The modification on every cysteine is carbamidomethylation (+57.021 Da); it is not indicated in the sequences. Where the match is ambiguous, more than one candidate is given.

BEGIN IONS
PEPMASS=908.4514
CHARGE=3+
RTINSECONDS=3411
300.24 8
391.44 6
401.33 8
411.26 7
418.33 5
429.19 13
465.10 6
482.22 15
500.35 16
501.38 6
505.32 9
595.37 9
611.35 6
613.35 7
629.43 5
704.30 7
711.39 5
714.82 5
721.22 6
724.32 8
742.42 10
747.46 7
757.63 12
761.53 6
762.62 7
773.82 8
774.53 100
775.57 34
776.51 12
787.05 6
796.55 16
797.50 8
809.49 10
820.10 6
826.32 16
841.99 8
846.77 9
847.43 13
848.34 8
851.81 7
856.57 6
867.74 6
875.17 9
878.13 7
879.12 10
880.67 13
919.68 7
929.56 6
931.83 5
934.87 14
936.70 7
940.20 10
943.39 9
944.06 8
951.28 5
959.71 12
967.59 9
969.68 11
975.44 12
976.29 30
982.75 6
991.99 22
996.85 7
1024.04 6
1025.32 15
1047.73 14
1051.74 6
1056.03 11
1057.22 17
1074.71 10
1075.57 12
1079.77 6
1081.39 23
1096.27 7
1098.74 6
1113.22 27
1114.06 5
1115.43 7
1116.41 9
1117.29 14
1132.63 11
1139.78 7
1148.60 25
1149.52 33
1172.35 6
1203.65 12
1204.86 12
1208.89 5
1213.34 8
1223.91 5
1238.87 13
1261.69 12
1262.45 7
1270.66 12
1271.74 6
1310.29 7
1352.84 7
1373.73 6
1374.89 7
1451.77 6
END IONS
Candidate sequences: {"SPDEALENIYKLM[Oxidation]EGKDPATTGVTK": "very high, 99%"}
Modified residues: oxidation on M13 | Chemical formula: C117H191N29O43S | Bonds covered: 16 of 24 | Protein: Tubulin polymerization promoting protein family member 2 (TPPP2, A0A8D0QLY7) | Position in protein: 86-110 | Observed mass: 2722.332 Da | Residues whose order the peaks leave open: S1-P2, K11-L12, G15-D17, A19-T20, T21-V23, T24-K25
Fragment ions: 774.53 -> y8, 775.57 -> y8 isotope, 991.99 -> y18(2+), 796.55 -> y15(2+), 500.35 -> b5, 826.32 -> b23(3+), 482.22 -> b5-H2O, 934.87 -> y17(2+), 847.43 -> y23(3+), 1238.87 -> b23(2+), 429.19 -> b4, 1203.65 -> y12, 975.44 -> b17(2+), 969.68 -> b9, 1056.03 -> y19(2+), 1132.63 -> b10, 1074.71 -> y11, 742.42 -> b7, 595.37 -> b6-H2O, 505.32 -> y5, 300.24 -> b3, 724.32 -> b7-H2O, 411.26 -> b4-H2O, 613.35 -> b6, 878.13 -> y16(2+), 501.38 -> b5 isotope, 1373.73 -> b12, 856.57 -> b8, 1024.04 -> b18(2+)

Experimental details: The specimen is from Sus scrofa domesticus. The sample: strain: Pietrain; material: ejaculated spermatozoa; health: mature fertile; fraction: gel band 16; extract: SDS extraction, SDS-PAGE in-gel tryptic digest. Proteins were subjected to digestion with trypsin. The fragmentation method was CID, and the measurements were made on LTQ Orbitrap Velos. Low-resolution MS/MS; allow 0.5 m/z on fragment masses.